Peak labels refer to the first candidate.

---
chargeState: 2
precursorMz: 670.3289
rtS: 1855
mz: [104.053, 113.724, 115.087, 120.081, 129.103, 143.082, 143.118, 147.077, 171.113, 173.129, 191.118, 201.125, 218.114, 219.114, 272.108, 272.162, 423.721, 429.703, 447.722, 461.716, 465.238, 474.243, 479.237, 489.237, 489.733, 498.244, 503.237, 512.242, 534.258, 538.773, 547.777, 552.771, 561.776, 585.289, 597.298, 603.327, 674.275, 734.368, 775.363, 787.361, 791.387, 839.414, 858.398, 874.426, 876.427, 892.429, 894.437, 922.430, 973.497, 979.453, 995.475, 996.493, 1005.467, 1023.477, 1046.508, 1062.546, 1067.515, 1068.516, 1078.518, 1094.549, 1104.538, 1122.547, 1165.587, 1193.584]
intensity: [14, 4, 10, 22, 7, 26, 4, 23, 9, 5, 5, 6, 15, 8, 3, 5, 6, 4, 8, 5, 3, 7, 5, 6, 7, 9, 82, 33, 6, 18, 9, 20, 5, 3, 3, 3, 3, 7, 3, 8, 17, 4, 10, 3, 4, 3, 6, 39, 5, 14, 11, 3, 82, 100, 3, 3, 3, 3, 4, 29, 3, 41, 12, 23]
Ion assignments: 1023.477 is b9, 503.237 is b9-H2O^2, 1005.467 is b9-H2O, 1122.547 is b10, 922.430 is b8, 512.242 is b9^2, 1094.549 is a10, 143.082 is int AA, 147.077 is y2, 1193.584 is b11, 120.081 is imm(F), 552.771 is b10-H2O^2, 791.387 is b7, 218.114 is y3, 104.053 is imm(M), 1165.587 is a11, 115.087 is int AA-CO, 171.113 is int VA, 219.114 is b2, 734.368 is b6, 201.125 is int TV, 894.437 is a8, 173.129 is int TV-CO, 272.162 is int TVA, 561.776 is b10^2, 191.118 is a2, 461.716 is b8^2, 143.118 is int VA-CO, 603.327 is b5, 1104.538 is b10-H2O, 597.298 is b11^2
Match: FAIRDMGMTVAAG
Assignment confidence: almost certain, 99%
Calculated monoisotopic mass: 1338.6424 Da | Mass error: +0.6 ppm | Termini: one end was not made by the enzyme | Residues the ladder does not order: F1-A2, I3-D5, A12-G13

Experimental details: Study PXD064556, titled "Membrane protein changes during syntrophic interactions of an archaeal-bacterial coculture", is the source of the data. Species in the dataset: Nitratidesulfovibrio vulgaris str. Hildenborough and Methanococcus maripaludis S2. Experimental condition: treatment: monoculture; material: whole cells; medium: CCMA medium, anaerobic, 37 °C; time: stationary phase. Digestion was done with trypsin. Precursors were fragmented using HCD; instrument: Orbitrap Exploris 480.